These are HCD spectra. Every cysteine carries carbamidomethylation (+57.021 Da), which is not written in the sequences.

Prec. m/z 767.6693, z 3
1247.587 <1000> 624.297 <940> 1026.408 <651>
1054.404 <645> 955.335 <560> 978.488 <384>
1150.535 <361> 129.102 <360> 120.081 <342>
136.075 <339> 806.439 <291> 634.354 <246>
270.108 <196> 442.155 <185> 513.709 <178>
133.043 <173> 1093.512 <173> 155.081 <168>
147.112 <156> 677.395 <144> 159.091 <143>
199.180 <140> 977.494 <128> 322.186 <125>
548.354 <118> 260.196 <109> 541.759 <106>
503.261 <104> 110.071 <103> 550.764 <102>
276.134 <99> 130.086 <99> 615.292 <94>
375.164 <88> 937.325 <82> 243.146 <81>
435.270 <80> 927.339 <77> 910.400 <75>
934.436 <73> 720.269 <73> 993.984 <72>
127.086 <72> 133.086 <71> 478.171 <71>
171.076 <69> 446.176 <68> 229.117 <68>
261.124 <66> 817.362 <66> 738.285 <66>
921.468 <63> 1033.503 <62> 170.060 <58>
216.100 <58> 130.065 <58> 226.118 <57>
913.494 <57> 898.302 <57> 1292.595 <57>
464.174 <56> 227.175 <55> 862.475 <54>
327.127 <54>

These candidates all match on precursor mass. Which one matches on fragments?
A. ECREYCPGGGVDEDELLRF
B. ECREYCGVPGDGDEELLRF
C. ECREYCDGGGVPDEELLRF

B (ECREYCGVPGDGDEELLRF). Looking at matched b and y ions, we get 8 for A, 16 for B and 9 for C.

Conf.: secure
Fragment matches:
ion	m/z
y2 +RF	322.186
y3 +L	435.270
y4 +L	548.354
y5 +E	677.395
y6 +E	806.439
y7 +D	921.468
y8 +G	978.488
y9 +D	1093.512
y10 +G	1150.535
y11 +P	1247.587
y11 2+	624.297
b3 +ECR	446.176
b5 +EY	738.285
b7 +CG	955.335
b7 2+	478.171
b8 +V	1054.404
y11-H2O 2+	615.292
b5-H2O	720.269
b7-H2O	937.325
a7	927.339
a8	1026.408
PG-CO internal	127.086
PG internal	155.081
LL-CO internal	199.180
LL internal	227.175
PGD internal	270.108
PGDG internal	327.127
PGDGD internal	442.155
imm. F	120.081
imm. C(cam)	133.043
imm. Y	136.075